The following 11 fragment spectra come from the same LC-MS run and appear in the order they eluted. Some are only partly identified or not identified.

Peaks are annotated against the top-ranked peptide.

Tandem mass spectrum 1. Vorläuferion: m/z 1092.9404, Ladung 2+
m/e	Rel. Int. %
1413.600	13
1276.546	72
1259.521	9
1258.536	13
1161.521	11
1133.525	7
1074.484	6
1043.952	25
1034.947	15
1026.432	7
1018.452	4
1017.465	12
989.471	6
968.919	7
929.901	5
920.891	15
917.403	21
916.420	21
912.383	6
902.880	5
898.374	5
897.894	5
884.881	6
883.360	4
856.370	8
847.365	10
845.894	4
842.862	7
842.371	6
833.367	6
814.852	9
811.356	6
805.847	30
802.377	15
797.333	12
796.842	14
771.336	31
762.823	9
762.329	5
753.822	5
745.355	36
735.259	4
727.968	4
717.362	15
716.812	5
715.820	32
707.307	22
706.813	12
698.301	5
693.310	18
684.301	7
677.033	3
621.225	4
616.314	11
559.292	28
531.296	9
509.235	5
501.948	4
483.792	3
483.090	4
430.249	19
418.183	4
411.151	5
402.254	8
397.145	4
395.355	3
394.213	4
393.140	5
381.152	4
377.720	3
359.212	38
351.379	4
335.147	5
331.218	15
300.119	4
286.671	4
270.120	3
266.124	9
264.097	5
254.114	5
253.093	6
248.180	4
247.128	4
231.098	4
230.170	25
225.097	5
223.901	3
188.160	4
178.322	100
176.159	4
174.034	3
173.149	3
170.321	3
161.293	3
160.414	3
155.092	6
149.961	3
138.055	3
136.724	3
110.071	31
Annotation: y2+ +LD (247.128) | b1+ +[+229.1629]-E (359.212) | b2+ +A (430.249) | b3+ +E (559.292) | b4+ +G (616.314) | b5+ +E (745.355) | b6+ +G (802.377) | b7+ +N (916.420) | b8+ +T (1017.465) | b9+ +G (1074.484) | b10+ +S (1161.521) | b11+ +D (1276.546) | b12+ +H (1413.600) | b12++ (707.307) | b13++ +Q (771.336) | y7-H3PO4+ (811.356) | b11-H2O+ (1258.536) | b11-NH3+ (1259.521) | b12-H2O++ (698.301) | b13-H2O++ (762.329) | b13-NH3++ (762.823) | b14-H3PO4++ (805.847) | b15-H3PO4++ (856.370) | b16-H3PO4++ (920.891) | a1+ (331.218) | a2+ (402.254) | a3+ (531.296) | a5+ (717.362) | a8+ (989.471) | a10+ (1133.525) | precursor-H3PO4++ (1043.952) | int DH-CO (225.097) | int TE (231.098) | int DH (253.093) | int HQ (266.124) | int DHQ (381.152) | int GSDH (397.145) | imm(H) (110.071) | cleaved tag (230.170)
Assignment: [+229.1629]-EAEGEGNTGSDHQS[+79.9663]TELD (low, 55%); or [+229.1629]-EAEGEGNTGSDHQST[+79.9663]ELD (low, 40%)

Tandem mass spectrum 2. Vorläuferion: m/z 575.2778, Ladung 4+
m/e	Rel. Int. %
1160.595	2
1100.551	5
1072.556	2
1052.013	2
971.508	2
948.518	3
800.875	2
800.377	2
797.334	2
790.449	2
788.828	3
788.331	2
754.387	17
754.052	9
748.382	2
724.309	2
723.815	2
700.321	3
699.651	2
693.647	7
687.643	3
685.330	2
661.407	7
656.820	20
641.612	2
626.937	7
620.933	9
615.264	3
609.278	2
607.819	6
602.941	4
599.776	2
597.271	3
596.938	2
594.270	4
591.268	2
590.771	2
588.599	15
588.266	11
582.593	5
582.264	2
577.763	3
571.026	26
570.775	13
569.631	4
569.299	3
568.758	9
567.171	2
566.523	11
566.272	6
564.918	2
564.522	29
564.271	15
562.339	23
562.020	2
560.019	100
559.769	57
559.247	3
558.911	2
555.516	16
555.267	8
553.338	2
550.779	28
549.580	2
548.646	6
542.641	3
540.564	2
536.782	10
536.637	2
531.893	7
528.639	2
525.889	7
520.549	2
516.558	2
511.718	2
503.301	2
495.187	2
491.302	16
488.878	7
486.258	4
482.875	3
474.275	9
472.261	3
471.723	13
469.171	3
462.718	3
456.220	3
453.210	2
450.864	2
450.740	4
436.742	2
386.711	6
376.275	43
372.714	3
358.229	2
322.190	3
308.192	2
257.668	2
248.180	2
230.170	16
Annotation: y1+ +K[+229.1629] (376.275) | y2+ +D (491.302) | y3+ +A (562.339) | y4+ +V (661.407) | y9++ (599.776) | b1+ +[+229.1629]-Q (358.229) | b2++ +R (257.668) | b3++ +E (322.190) | b4++ +E (386.711) | b5++ +Q (450.740) | b6+ +A (971.508) | b6++ (486.258) | b7+ +E (1100.551) | b7++ (550.779) | b9++ +PD (656.820) | b10++ +G (685.330) | y2-NH3+ (474.275) | y6-H2O++ (456.220) | y9-H2O++ (590.771) | y9-NH3++ (591.268) | a7+ (1072.556) | precursor-H2O++++ (570.775) | precursor-NH3++++ (571.026) | cleaved tag (230.170)
Assignment: [+229.1629]-QREEQAEPDGTEVADK[+229.1629] with a calcium ion in place of two protons (+37.947 Da); the site is not settled (fairly high, 90%)

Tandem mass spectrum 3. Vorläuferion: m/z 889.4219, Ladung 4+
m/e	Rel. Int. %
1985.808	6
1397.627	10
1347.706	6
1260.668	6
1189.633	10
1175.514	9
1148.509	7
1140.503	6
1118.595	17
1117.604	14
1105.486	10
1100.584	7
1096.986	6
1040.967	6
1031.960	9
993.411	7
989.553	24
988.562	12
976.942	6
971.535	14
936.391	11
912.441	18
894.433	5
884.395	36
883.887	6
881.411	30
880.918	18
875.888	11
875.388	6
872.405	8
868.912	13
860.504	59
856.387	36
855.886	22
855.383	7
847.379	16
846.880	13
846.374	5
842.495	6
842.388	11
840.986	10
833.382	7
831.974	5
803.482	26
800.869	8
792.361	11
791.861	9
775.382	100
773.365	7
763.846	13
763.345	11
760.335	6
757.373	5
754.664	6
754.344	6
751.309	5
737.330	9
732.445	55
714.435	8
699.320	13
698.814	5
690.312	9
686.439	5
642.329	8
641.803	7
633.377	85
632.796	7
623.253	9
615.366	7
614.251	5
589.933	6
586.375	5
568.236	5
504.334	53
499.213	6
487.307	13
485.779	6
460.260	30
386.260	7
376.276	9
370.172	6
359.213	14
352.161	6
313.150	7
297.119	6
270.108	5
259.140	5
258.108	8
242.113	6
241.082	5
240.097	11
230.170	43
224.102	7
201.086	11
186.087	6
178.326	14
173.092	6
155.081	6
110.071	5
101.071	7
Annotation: y2+ +K[+229.1629]Q (504.334) | y3+ +E (633.377) | y4+ +V (732.445) | y5+ +A (803.482) | y6+ +G (860.504) | y7+ +Q (988.562) | y8+ +E (1117.604) | b1+ +[+229.1629]-E (359.213) | b2+ +T (460.260) | b4+ +PW[+31.9898] (775.382) | b5+ +H (912.441) | b9++ (641.803) | b10+ +D (1397.627) | b10++ (699.320) | b11++ +Q (763.345) | b12++ +G (791.861) | b13++ +Q (855.886) | b14++ +G (884.395) | b19++ (1148.509) | y2-NH3+ (487.307) | y3-H2O+ (615.366) | y4-H2O+ (714.435) | y6-H2O+ (842.495) | y7-NH3+ (971.535) | y7-H2O++ (485.779) | y8-NH3+ (1100.584) | b4-H2O+ (757.373) | b5-H2O+ (894.433) | b9-H2O++ (632.796) | b10-H2O++ (690.312) | b11-H2O++ (754.344) | b13-H2O++ (846.880) | b13-NH3++ (847.379) | b14-H2O++ (875.388) | b14-NH3++ (875.888) | b17-NH3++ (1031.960) | b20-NH3++ (1175.514) | int GP (155.081) | int AE-CO (173.092) | int GQ (186.087) | int AE (201.086) | int GPS-H2O (224.102) | int QE-H2O (240.097) | int GPS (242.113) | int QE (258.108) | int PSQ (313.150) | int QGPS (370.172) | int VEK[+229.1629] (586.375) | imm(Q) (101.071) | imm(H) (110.071) | cleaved tag (230.170) | b11++ M+1 (763.846) | b12++ M+1 (792.361) | b13++ M+1 (856.387)
Assignment: [+229.1629]-ETPW[+31.9898]HGQGQDQGQGPSQESAAEQGAVEK[+229.1629]Q (fairly high, 90%)
Explained intensity: 71%
Bonds covered: 18 of 28
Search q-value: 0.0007

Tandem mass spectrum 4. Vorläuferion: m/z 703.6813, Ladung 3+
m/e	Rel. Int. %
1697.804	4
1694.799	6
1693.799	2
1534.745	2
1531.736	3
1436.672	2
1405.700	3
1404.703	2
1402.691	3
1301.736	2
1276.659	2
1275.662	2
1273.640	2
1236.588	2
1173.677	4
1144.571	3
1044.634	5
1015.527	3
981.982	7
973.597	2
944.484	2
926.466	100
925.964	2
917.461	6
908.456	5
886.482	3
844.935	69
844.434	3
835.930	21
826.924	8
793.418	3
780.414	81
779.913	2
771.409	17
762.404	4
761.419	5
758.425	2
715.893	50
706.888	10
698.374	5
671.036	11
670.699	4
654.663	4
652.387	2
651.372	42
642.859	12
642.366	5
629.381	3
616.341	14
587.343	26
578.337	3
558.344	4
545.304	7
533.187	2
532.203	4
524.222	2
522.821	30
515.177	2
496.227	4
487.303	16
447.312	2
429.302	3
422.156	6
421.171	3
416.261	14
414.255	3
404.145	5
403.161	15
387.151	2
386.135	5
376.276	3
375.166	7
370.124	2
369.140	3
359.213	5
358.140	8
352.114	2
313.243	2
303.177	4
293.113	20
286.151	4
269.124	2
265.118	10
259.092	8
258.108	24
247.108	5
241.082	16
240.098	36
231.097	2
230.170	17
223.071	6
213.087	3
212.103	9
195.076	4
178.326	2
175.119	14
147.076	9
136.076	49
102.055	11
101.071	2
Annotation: y1+ +R (175.119) | y2+ +Q (303.177) | y3+ +L (416.261) | y4+ +E (545.304) | y5+ +A (616.341) | y6+ +K[+229.1629] (973.597) | y6++ (487.303) | y7+ +A (1044.634) | y7++ (522.821) | y8+ +E (1173.677) | y8++ (587.343) | y9+ +Q (1301.736) | y9++ (651.372) | y10++ +E (715.893) | y11++ +E (780.414) | y12++ +E (844.935) | y13++ +Y (926.466) | b2+ +EQ (258.108) | b3+ +Y (421.171) | y2-NH3+ (286.151) | y8-H2O++ (578.337) | y9-H2O++ (642.366) | y9-NH3++ (642.859) | y10-H2O++ (706.888) | y11-H2O++ (771.409) | y12-H2O++ (835.930) | y13-H2O++ (917.461) | y14-NH3++ (981.982) | b2-H2O+ (240.098) | b2-NH3+ (241.082) | b3-H2O+ (403.161) | b3-NH3+ (404.145) | b4-H2O+ (532.203) | b4-NH3+ (533.187) | a1+ (102.055) | int EE-CO (231.097) | int EE (259.092) | int YE-CO (265.118) | int YE (293.113) | int EEQ-H2O (369.140) | int EEQ (387.151) | int YEE (422.156) | int AK[+229.1629] (429.302) | int EAK[+229.1629] (558.344) | int EAK[+229.1629]A (629.381) | imm(Q) (101.071) | imm(Y) (136.076) | cleaved tag (230.170)
Assignment: EQYEEEQEAK[+229.1629]AELQR (high, 99%)
Explained intensity: 81%
Bonds covered: 13 of 14
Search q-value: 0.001

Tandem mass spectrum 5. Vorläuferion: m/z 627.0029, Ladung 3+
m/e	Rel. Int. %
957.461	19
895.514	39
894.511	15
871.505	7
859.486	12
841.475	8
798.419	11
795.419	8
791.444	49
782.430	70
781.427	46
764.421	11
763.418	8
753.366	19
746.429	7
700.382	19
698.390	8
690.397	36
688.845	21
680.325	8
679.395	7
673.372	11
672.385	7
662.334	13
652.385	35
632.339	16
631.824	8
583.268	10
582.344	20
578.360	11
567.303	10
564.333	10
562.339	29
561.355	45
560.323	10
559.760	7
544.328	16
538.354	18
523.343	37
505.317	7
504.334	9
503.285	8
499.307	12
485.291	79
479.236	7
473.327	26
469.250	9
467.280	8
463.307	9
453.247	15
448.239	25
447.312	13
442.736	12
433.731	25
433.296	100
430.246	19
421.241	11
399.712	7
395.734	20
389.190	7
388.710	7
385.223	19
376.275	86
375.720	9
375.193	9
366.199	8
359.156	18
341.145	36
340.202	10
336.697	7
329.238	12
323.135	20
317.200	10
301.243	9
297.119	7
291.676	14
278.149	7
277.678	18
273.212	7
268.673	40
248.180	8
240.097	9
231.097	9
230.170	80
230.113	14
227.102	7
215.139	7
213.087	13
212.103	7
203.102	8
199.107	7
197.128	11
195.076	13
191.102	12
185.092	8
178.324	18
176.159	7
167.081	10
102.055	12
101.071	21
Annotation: y1+ +K[+229.1629] (376.275) | y2+ +G (433.296) | y3+ +Q[+0.9840] (562.339) | y4+ +Q (690.397) | y5+ +T (791.444) | b1+ +[+229.1629]-V (329.238) | b3+ +S[+79.9663]S (583.268) | b4+ +P (680.325) | y3-H2O+ (544.328) | y4-H2O+ (672.385) | y4-NH3+ (673.372) | b3-H3PO4+ (485.291) | b4-H3PO4+ (582.344) | b5-H3PO4+ (679.395) | b7-H2O+ (957.461) | a1+ (301.243) | int TQQ[+0.9840]-H2O (341.145) | int TQQ[+0.9840] (359.156) | imm(Q) (101.071) | cleaved tag (230.170)
Assignment: [+229.1629]-VS[+79.9663]SPPPTITQQ[+0.9840]GK[+229.1629] (low, 45%); or [+229.1629]-VS[+79.9663]SPPPTITQ[+0.9840]QGK[+229.1629] (low, 45%)

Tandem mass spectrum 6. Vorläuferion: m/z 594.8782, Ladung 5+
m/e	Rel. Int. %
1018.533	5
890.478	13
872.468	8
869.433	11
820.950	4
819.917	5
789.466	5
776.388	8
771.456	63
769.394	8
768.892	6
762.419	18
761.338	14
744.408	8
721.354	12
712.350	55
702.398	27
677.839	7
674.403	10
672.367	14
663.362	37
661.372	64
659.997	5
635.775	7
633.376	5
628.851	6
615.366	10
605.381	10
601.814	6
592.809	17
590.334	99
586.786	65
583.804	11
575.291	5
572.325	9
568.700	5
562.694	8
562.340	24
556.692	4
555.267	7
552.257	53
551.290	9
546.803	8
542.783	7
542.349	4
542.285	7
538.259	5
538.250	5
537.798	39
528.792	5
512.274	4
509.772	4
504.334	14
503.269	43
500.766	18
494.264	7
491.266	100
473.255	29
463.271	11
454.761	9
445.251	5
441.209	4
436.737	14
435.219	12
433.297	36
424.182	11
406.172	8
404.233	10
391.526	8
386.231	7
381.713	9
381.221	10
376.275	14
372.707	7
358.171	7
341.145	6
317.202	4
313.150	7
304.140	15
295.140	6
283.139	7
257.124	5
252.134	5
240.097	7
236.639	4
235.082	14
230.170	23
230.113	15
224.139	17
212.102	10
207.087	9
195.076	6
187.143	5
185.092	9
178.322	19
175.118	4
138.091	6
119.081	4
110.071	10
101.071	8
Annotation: y1+ +K[+229.1629] (376.275) | y2+ +G (433.297) | y3+ +A (504.334) | y4+ +T (605.381) | y6+ +PS[+79.9663] (869.433) | y6++ (435.219) | y9++ +PS[+79.9663]H (635.775) | y9+++ (424.182) | b1+ +[+229.1629]-S (317.202) | b2+ +S (404.233) | b3+ +S (491.266) | b4+ +V (590.334) | b5+ +A (661.372) | b6+ +T (762.419) | b7+ +Q (890.478) | b8+ +Q (1018.533) | y5-H3PO4+ (674.403) | y6-H3PO4+ (771.456) | y7-H3PO4++ (454.761) | y8-H3PO4++ (538.259) | y9-H3PO4++ (586.786) | b3-H2O+ (473.255) | b4-H2O+ (572.325) | b6-H2O+ (744.408) | b7-H2O+ (872.468) | a3+ (463.271) | a4+ (562.340) | a5+ (633.376) | int TQ-H2O (212.102) | int TQ (230.113) | int QQ (257.124) | int TQQ (358.171) | imm(Q) (101.071) | imm(H) (110.071) | cleaved tag (230.170)
Assignment: [+229.1629]-SSSVATQQT[+79.9663]TLSSIPS[+79.9663]HPS[+79.9663]TAGK[+229.1629] (low, 60%); or [+229.1629]-SSSVATQQTT[+79.9663]LSSIPS[+79.9663]HPS[+79.9663]TAGK[+229.1629] (very low, 20%); or [+229.1629]-SSSVATQQTTLS[+79.9663]SIPS[+79.9663]HPS[+79.9663]TAGK[+229.1629] (very low, 10%); or [+229.1629]-SSSVATQQTTLSS[+79.9663]IPS[+79.9663]HPS[+79.9663]TAGK[+229.1629] (very low, 5%)

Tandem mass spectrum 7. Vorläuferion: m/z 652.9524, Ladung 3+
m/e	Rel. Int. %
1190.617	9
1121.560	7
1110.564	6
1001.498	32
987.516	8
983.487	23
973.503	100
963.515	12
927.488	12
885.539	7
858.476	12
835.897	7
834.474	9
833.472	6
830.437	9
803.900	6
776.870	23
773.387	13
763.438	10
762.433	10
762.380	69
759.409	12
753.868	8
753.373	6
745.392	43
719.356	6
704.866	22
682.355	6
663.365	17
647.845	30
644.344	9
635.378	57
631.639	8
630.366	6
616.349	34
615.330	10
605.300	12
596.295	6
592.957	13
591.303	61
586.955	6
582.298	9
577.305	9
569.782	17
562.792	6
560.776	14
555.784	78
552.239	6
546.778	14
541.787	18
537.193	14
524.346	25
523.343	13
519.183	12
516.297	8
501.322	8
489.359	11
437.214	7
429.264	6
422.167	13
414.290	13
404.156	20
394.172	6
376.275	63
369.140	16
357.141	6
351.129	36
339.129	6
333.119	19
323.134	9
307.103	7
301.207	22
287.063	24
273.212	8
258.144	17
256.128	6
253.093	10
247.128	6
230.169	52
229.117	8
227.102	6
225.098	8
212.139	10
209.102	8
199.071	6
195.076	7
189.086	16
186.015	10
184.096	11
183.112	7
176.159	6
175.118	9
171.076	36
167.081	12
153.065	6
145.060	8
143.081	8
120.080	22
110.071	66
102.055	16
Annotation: y2+ +T[+79.9663]S (287.063) | b1+ +[+229.1629]-A (301.207) | b2+ +I (414.290) | b3+ +S (501.322) | b4+ +D (616.349) | b5+ +E (745.392) | b6+ +L (858.476) | b7+ +D (973.503) | b8+ +H (1110.564) | b8++ (555.784) | b9++ +A (591.303) | b10++ +L (647.845) | b11++ +N (704.866) | b12++ +D (762.380) | b13++ +M[+15.9949] (835.897) | y2-H3PO4+ (189.086) | b8-H2O++ (546.778) | b9-H2O++ (582.298) | b12-H2O++ (753.373) | b12-NH3++ (753.868) | a1+ (273.212) | int LDHA (437.214) | imm(E) (102.055) | imm(H) (110.071) | cleaved tag (230.169)
Assignment: [+229.1629]-AISDELDHALNDM[+15.9949]T[+79.9663]S (medium, 70%); or [+229.1629]-AISDELDHALNDM[+15.9949]TS[+79.9663] (very low, 30%)

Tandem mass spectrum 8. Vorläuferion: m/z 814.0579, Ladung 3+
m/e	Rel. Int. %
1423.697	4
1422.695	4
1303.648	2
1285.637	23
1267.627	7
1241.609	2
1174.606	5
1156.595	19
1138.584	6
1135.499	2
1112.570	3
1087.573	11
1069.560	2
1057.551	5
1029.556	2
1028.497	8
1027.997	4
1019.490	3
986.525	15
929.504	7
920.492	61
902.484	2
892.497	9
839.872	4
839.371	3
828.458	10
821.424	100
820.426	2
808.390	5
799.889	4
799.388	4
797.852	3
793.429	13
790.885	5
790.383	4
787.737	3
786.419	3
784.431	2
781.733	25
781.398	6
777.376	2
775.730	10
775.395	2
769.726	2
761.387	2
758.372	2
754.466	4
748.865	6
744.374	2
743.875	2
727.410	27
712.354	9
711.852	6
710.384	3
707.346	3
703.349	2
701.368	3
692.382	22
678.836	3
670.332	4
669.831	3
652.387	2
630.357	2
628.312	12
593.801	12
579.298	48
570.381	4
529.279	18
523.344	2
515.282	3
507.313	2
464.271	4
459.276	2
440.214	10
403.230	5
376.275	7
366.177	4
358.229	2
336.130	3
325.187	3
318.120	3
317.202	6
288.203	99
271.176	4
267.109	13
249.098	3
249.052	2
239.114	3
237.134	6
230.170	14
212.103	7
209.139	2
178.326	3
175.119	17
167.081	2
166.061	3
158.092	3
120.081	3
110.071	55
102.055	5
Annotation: y1+ +R (175.119) | y2+ +I (288.203) | y3+ +D (403.230) | y5+ +NI (630.357) | y6+ +P (727.410) | y7+ +T (828.458) | y8+ +T (929.504) | y9+ +G (986.525) | y10+ +T (1087.573) | b1+ +[+229.1629]-S (317.202) | b2+ +F (464.271) | b3+ +D (579.298) | b4+ +L (692.382) | b5+ +E (821.424) | b6+ +V (920.492) | b7+ +H (1057.551) | b7++ (529.279) | b8++ +E (593.801) | y1-NH3+ (158.092) | y2-NH3+ (271.176) | y6-NH3+ (710.384) | y10-H2O+ (1069.560) | y11-H3PO4+ (1156.595) | y12-H3PO4+ (1285.637) | y13-H3PO4+ (1422.695) | y13-H3PO4++ (711.852) | y14-H3PO4++ (761.387) | b6-H2O+ (902.484) | b9-H3PO4++ (628.312) | b10-H3PO4++ (678.836) | b11-H3PO4++ (707.346) | b12-H2O++ (797.852) | b17-H3PO4++ (1027.997) | a5+ (793.429) | a6+ (892.497) | a7+ (1029.556) | precursor-H3PO4+++ (781.398) | int VH-CO (209.139) | int PN (212.103) | int VH (237.134) | int HE-CO (239.114) | int HE-H2O (249.098) | int HE (267.109) | int PNI (325.187) | int EVH (366.177) | int PNID (440.214) | imm(E) (102.055) | imm(H) (110.071) | imm(F) (120.081) | cleaved tag (230.170) | y13-H3PO4++ M+1 (712.354) | b17-H3PO4++ M+1 (1028.497) | y13-H3PO4+ M+1 (1423.697)
Assignment: [+229.1629]-SFDLEVHES[+79.9663]TGTTPNIDIR (high, 99%)
Explained intensity: 81%
Bonds covered: 17 of 18

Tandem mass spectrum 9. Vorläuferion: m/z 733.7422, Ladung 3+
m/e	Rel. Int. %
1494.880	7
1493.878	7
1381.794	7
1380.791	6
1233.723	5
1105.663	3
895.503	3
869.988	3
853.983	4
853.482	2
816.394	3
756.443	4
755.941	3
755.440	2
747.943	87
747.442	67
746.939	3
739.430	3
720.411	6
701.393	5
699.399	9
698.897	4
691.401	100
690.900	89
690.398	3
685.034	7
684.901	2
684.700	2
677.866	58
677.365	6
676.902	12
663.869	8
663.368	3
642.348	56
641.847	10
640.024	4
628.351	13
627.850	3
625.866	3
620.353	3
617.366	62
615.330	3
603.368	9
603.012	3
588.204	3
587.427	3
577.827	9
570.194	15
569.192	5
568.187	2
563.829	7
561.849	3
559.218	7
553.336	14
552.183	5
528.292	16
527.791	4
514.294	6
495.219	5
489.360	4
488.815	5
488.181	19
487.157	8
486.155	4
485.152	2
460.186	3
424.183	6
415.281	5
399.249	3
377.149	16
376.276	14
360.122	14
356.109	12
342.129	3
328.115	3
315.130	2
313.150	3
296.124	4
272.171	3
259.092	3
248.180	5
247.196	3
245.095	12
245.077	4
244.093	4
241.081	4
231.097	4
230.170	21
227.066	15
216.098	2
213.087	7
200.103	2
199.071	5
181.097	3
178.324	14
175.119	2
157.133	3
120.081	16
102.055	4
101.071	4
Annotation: b1+ +[+229.1629]-K[+229.1629] (587.427) | b3++ +IE (415.281) | b4++ +F (488.815) | b5+ +E (1105.663) | b5++ (553.336) | b6+ +Q (1233.723) | b6++ (617.366) | b7+ +F (1380.791) | b7++ (690.900) | b8+ +L (1493.878) | b8++ (747.442) | imm(Q) (101.071) | imm(E) (102.055) | imm(F) (120.081) | cleaved tag (230.170) | b7++ M+1 (691.401) | b8++ M+1 (747.943) | b7+ M+1 (1381.794) | b8+ M+1 (1494.880)
Assignment: [+229.1629]-K[+229.1629]IEFEQFLPMM[+15.9949]QAI (low, 50%); or [+229.1629]-K[+229.1629]IEFEQFLPM[+15.9949]MQAI (very low, 35%)

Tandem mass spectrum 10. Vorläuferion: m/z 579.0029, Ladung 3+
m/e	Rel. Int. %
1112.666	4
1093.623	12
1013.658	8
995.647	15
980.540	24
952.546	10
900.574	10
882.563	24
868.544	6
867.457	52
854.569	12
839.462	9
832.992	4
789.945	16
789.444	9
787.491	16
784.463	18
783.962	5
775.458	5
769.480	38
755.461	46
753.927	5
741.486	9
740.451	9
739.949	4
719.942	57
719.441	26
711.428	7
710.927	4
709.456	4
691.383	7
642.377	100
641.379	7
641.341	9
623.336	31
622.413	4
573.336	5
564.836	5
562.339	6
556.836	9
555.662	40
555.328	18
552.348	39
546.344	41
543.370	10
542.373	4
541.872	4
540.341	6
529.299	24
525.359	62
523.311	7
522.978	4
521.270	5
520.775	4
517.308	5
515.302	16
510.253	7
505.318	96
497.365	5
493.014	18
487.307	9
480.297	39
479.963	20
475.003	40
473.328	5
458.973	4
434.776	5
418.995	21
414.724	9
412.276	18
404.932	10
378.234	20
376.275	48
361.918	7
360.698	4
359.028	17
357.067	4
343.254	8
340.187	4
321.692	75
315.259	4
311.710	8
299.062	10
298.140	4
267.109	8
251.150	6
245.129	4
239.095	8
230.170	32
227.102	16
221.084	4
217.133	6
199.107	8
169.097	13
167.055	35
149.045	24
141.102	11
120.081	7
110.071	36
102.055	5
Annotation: y1+ +K[+229.1629] (376.275) | y2+ +E (505.318) | y3+ +H (642.377) | y3++ (321.692) | y4+ +L (755.461) | y4++ (378.234) | y5+ +I (868.544) | y5++ (434.776) | y7+ +PF (1112.666) | y7++ (556.836) | b1+ +[+229.1629]-L (343.254) | b2+ +S[+79.9663] (510.253) | b3+ +L (623.336) | b5+ +PF (867.457) | b6+ +I (980.540) | b7+ +L (1093.623) | y2-H2O+ (487.307) | b2-H3PO4+ (412.276) | b3-H3PO4+ (525.359) | b4-H3PO4+ (622.413) | b5-H3PO4+ (769.480) | b6-H3PO4+ (882.563) | b7-H3PO4+ (995.647) | a1+ (315.259) | a5+ (839.462) | a6+ (952.546) | precursor-H3PO4+++ (546.344) | int PF-CO (217.133) | int PF (245.129) | int LH (251.150) | int HE (267.109) | imm(E) (102.055) | imm(H) (110.071) | imm(F) (120.081) | cleaved tag (230.170)
Assignment: [+229.1629]-LS[+79.9663]LPFILHEK[+229.1629] (high, 99%)
Explained intensity: 52%
Bonds covered: 8 of 9
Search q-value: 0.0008

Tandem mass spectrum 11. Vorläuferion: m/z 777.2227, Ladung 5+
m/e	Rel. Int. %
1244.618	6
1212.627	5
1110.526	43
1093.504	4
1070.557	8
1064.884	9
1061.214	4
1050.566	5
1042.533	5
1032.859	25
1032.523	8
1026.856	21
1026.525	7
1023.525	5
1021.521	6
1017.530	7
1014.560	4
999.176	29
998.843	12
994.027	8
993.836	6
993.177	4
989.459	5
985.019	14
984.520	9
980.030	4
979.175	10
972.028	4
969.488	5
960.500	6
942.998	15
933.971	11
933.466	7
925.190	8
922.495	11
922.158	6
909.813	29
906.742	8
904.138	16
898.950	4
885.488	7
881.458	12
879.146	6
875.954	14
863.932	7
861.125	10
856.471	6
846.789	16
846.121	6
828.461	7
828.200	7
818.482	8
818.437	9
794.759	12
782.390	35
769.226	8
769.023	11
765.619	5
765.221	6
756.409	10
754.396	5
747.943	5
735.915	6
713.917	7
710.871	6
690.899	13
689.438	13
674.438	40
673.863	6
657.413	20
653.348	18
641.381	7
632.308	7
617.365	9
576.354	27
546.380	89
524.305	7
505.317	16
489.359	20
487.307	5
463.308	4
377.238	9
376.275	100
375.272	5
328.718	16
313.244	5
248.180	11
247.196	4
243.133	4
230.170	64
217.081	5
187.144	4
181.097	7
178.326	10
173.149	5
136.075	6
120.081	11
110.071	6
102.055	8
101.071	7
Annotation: y1+ +K[+229.1629] (376.275) | y2+ +L (489.359) | y3+ +G (546.380) | y4+ +Q (674.438) | b1+ +[+229.1629]-F (377.238) | b2+ +F (524.305) | b3+ +E (653.348) | b4+ +E (782.390) | b5+ +V (881.458) | b7+ +ND (1110.526) | b10++ +PAK[+229.1629] (818.437) | b11++ +N[+0.9840] (875.954) | b12++ +D (933.466) | b16+++ (846.121) | b17+++ +V (879.146) | b18+++ +E (922.158) | b19+++ +D (960.500) | b20+++ +D (998.843) | b21+++ +T (1032.523) | y4-NH3+ (657.413) | b7-NH3+ (1093.504) | a4+ (754.396) | int DPAK[+229.1629] (641.381) | int PAK[+229.1629]N[+0.9840]D (756.409) | imm(Q) (101.071) | imm(E) (102.055) | imm(F) (120.081) | cleaved tag (230.170) | b18+++ M+1 (922.495) | b12++ M+1 (933.971) | b20+++ M+1 (999.176) | b21+++ M+1 (1032.859)
Assignment: [+229.1629]-FFEEVNDPAK[+229.1629]N[+0.9840]DALEK[+229.1629]VEDDTLQGLK[+229.1629] (fairly high, 95%)
Explained intensity: 54%
Bonds covered: 19 of 25
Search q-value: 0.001

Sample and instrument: Sample organism: Mus musculus. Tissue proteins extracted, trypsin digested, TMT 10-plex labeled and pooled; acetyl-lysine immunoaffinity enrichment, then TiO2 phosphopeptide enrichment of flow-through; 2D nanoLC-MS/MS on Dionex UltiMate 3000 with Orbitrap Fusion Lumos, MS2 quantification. Recorded for this sample: strain: C57BL/6J; material: quadriceps muscle; extract: TiO2 phosphopeptide enrichment (acetyl-lysine flow-through); sex: female; mixed groups: young, aged, aged + Corylin, pooled reference. Digestion protease: trypsin. The experiment used Orbitrap Fusion Lumos as its mass spectrometer.